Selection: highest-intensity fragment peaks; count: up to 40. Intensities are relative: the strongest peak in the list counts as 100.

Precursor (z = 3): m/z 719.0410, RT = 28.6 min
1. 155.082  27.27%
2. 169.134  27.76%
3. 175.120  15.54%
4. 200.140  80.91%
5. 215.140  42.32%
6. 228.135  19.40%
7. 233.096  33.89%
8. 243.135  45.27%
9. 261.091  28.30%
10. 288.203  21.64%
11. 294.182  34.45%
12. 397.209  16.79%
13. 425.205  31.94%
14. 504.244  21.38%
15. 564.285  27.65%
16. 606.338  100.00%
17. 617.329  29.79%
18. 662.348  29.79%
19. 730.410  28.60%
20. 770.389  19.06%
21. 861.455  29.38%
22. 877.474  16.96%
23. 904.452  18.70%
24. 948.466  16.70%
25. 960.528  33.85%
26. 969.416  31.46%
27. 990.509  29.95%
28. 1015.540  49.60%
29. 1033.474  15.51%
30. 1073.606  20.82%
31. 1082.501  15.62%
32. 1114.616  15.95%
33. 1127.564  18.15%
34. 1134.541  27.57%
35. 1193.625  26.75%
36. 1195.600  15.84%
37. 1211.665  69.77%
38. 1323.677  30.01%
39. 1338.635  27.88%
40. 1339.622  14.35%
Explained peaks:
969.416 y_9
1082.501 y_10
1195.600 y_11
861.455 b_8
960.528 b_9
1073.606 b_10
397.209 b_4-NH3
Candidate: ALQTHPNVVIISEEYGAADK
P(correct): 60%
Alternatives: anything else, 40%
Neutral mass: 2154.101 Da

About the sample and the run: Conditions of this sample: organism: Plasmodium falciparum; strain: NF54; extract: streptavidin pull-down of biotinylated proteins; method: nanoLC-MS/MS Orbitrap Exploris 480 DDA positive mode. The digest was prepared with trypsin. Dissociation method: HCD.